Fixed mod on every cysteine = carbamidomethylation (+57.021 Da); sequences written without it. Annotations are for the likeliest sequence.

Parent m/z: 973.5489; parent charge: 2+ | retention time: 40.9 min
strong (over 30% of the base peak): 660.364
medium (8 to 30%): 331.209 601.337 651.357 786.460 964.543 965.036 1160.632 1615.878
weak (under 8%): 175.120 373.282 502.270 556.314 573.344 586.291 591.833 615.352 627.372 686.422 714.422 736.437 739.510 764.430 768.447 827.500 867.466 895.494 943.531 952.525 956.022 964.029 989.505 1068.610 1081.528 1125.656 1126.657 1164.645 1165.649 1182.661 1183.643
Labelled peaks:
175.120 y1 +R
331.209 y3 +GV
786.460 y7
1182.661 y11
591.833 y11++
660.364 y12++ +H
867.466 y16++
627.372 b6
764.430 b7 +H
1160.632 b11
1615.878 b15
768.447 y7-H2O
1164.645 y11-H2O
651.357 y12-H2O++
736.437 a7
964.543 parent-H2O++
965.036 parent-NH3++
Best candidate: VLSIVDHPALDAIRDGVR (very likely)
Modifications: none
Formula: C85H144N26O26
Matched intensity: 77%
Backbone bonds with an ion: 6 of 17

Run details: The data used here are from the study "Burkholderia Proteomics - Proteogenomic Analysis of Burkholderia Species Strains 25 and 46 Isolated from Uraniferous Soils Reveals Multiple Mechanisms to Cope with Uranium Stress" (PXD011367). The sample analysed here came from Burkholderia sp. H5.7(2011). Experimental condition: strain: SRS-46; genome: SAMN08567954; material: cells; treatment: untreated (no uranium); dose: 0 µM uranium; time: 1 day; medium: 4 M medium with 0.04% yeast extract. The digesting enzyme was trypsin. Mass spectrometer used: Q Exactive.